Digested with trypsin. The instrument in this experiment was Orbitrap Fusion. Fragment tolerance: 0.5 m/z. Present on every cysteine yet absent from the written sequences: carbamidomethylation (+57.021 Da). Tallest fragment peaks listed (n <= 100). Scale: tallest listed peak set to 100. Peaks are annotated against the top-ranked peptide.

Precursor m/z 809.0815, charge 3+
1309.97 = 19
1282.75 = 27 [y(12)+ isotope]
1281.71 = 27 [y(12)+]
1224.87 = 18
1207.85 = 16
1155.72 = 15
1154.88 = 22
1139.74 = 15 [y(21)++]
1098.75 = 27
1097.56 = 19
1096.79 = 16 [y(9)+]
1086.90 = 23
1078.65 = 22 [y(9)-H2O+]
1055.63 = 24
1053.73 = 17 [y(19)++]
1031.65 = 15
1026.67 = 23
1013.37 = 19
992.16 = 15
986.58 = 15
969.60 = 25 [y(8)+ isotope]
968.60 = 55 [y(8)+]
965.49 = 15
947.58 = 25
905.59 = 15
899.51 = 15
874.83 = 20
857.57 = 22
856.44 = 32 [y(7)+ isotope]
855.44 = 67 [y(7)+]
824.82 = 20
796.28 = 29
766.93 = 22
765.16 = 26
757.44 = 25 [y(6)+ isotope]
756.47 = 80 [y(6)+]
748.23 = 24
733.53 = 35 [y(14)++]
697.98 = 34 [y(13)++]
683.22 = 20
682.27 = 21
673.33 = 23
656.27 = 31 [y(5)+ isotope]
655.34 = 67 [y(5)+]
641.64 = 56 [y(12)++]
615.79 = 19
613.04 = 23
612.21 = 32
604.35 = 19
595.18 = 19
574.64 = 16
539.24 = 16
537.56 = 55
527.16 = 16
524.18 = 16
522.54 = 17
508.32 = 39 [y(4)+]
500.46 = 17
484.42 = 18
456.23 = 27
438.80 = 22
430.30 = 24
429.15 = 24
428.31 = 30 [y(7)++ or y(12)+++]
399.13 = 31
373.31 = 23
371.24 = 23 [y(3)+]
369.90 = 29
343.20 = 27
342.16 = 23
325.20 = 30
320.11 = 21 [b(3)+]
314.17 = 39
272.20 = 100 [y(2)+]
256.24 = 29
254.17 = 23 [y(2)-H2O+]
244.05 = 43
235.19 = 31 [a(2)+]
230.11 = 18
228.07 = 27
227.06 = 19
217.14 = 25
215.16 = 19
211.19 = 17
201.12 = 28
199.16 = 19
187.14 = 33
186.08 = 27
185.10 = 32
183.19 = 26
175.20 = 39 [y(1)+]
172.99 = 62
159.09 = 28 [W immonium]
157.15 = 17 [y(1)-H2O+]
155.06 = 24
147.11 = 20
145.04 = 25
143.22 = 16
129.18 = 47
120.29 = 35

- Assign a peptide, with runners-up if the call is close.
  FDGPWDELALGGAQLVTFHVPR - confident

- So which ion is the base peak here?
  The signal at m/z 272.20 corresponds to y(2)+, namely the last 2 residues (PR), charge 1+.

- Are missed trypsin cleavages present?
  The peptide contains none.

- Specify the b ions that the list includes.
  b3.

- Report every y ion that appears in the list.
  y1, y2, y3, y4, y5, y6, y7, y8, y9, y12, y13, y14, y19 and y21.